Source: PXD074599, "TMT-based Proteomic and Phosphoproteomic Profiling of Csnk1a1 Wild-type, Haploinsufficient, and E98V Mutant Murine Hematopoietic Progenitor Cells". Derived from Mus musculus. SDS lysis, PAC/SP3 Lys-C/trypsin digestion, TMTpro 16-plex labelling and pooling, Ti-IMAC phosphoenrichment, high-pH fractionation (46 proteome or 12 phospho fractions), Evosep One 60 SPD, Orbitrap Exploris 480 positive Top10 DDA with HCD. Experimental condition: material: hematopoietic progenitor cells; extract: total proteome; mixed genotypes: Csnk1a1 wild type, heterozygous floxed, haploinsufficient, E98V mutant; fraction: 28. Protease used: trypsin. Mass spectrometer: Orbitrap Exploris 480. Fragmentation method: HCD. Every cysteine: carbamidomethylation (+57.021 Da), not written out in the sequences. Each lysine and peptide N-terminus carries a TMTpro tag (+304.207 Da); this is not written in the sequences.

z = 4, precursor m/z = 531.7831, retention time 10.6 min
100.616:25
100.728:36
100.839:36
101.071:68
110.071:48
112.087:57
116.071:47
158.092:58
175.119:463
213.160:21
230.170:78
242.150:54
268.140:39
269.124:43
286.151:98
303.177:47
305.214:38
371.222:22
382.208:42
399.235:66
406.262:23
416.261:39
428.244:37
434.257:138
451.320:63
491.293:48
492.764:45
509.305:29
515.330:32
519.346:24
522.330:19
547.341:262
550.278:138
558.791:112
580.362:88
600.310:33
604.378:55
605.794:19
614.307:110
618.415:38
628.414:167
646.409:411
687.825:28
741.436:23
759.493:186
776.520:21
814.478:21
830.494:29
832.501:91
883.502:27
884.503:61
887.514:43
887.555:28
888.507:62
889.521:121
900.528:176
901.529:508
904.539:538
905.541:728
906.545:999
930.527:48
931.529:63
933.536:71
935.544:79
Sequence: WLHNEDQM(ox)AVEK
Conf.: 0.90
Modifications: oxidation on M8; Calculated mass: 2123.0967 Da; Precursor error: +3.1 ppm; Protein match: Transaldolase (Taldo1, Q93092); Protein's organism: Mus musculus; Precursor neutral mass: 2123.103 Da
Fragment annotation:
101.071 Imm-Q
110.071 Imm-H
305.214 intact tag
371.222 b3²⁺
428.244 b4²⁺
451.320 y1
491.293 b1
492.764 b5²⁺
550.278 b6²⁺
580.362 y2
604.378 b2
605.794 b7-NH3²⁺
614.307 b7²⁺
687.825 b8²⁺
741.436 b3